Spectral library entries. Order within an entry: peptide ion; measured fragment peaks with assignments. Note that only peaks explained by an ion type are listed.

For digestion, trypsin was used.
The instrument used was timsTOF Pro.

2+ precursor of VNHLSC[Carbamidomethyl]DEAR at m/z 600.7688
334.15=18 <b3-NH3>
351.18=10 <b3>
490.23=8 <y4>
494.21=70 <y8²⁺>
551.24=48 <y9²⁺>
551.29=16 <b5>
591.77=23 <precursor-H2O²⁺>
737.28=99 <y6>
850.36=100 <y7>
987.43=20 <y8>
Assignment confidence: 0.99

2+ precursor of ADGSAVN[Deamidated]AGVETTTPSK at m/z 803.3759
244.09=7 <b3>
313.18=5 <y3-H2O>
315.16=8 <internal-GSAV>
331.19=8 <y3>
384.15=26 <b5-H2O>
402.15=16 <b5>
432.24=10 <y4>
473.23=28 <a6>
483.21=17 <b6-H2O>
501.22=40 <b6>
533.29=9 <y5>
598.24=8 <b7-H2O>
602.80=15 <y12²⁺>
616.26=10 <b7>
634.33=9 <y6>
638.32=5 <y13²⁺>
669.28=8 <b8-H2O>
687.30=11 <b8>
701.84=5 <y15-NH3²⁺>
710.35=9 <y15²⁺>
763.38=26 <y7>
794.87=11 <precursor-NH3²⁺>
843.37=7 <b10>
862.44=11 <y8>
919.46=77 <y9>
1087.51=8 <y11-H2O>
1105.53=100 <y11>
1204.61=13 <y12>
Assignment confidence: 0.98

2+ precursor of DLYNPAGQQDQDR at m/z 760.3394
392.17=12 <b3>
401.18=4 <y3-NH3>
446.19=4 <internal-YNPA>
489.19=8 <b4-NH3>
506.21=24 <b4>
507.73=50 <y9²⁺>
533.23=6 <y4>
564.75=22 <y10²⁺>
646.28=10 <y11²⁺>
646.78=11 <y11²⁺+i>
657.28=5 <b6-NH3>
661.28=16 <y5>
731.33=5 <b7>
751.34=6 <precursor-H2O²⁺>
751.82=4 <precursor-NH3²⁺>
789.33=4 <y6>
846.38=6 <y7>
917.40=20 <y8>
996.44=5 <y9-H2O>
1014.45=100 <y9>
1128.48=30 <y10>
Assignment confidence: 0.99

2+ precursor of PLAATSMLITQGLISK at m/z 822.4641
347.23=36 <y3>
353.22=41 <b4>
637.86=31 <y12-NH3²⁺>
645.39=17 <y6>
672.33=33 <b7>
717.40=30 <y14²⁺>
746.43=100 <y7>
813.46=21 <precursor-H2O²⁺>
859.52=17 <y8>
898.50=44 <b9>
972.61=17 <y9>
973.61=20 <y9+i>
1103.63=18 <y10>
1291.73=33 <y12>
Assignment confidence: 0.99